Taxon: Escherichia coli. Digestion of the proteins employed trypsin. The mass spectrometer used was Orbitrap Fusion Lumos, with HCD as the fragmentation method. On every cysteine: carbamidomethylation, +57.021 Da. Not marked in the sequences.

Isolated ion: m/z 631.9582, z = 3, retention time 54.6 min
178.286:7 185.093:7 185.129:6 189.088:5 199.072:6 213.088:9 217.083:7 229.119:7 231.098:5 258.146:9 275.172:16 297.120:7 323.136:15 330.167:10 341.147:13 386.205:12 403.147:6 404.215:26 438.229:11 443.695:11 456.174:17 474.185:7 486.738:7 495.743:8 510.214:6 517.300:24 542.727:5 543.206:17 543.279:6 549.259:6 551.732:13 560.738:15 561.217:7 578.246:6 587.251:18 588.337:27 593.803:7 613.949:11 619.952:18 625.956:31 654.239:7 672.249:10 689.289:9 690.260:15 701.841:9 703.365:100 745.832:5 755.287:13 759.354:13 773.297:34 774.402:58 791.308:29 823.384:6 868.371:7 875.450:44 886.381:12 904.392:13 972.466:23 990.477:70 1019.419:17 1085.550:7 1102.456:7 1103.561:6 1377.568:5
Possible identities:
1. ETQDSETLDTADALEQK (confidence 99%)
Mods: none | Calculated monoisotopic mass: 1892.8487 Da | Precursor mass error: +2.1 ppm | Protein: RNA polymerase sigma-54 factor (rpoN, P24255) | Location: 60-76 | Protein's organism: Escherichia coli
Fragment ions:
178.286 7 unassigned
185.093 7 unassigned
185.129 6 int(AL)
189.088 5 int(SE-CO)
199.072 6 int(SE-H2O)
213.088 9 b2-H2O
217.083 7 int(SE)
229.119 7 int(LD)
231.098 5 b2
258.146 9 y2-NH3
275.172 16 y2
297.120 7 unassigned
323.136 15 unassigned
330.167 10 int(TLD)
341.147 13 b3-H2O
386.205 12 y3-H2O
403.147 6 int(DTAD)
404.215 26 y3
438.229 11 y8++
443.695 11 unassigned
456.174 17 b4-H2O
474.185 7 b4
486.738 7 y9-H2O++
495.743 8 y9++
510.214 6 unassigned
517.300 24 y4
542.727 5 unassigned
543.206 17 b5-H2O
543.279 6 y10-H2O++
549.259 6 unassigned
551.732 13 unassigned
560.738 15 unassigned
561.217 7 b5
578.246 6 unassigned
587.251 18 unassigned
588.337 27 y5
593.803 7 y11-H2O++
613.949 11 unassigned
619.952 18 unassigned
625.956 31 precursor-H2O+++
654.239 7 unassigned
672.249 10 b6-H2O
689.289 9 unassigned
690.260 15 b6
701.841 9 y13-H2O++
703.365 100 y6
745.832 5 unassigned
755.287 13 unassigned
759.354 13 y14-H2O++
773.297 34 b7-H2O
774.402 58 y7
791.308 29 b7
823.384 6 y15-H2O++
868.371 7 unassigned
875.450 44 y8
886.381 12 b8-H2O
904.392 13 b8
972.466 23 y9-H2O
990.477 70 y9
1019.419 17 b9
1085.550 7 y10-H2O
1102.456 7 b10-H2O
1103.561 6 y10
1377.568 5 b13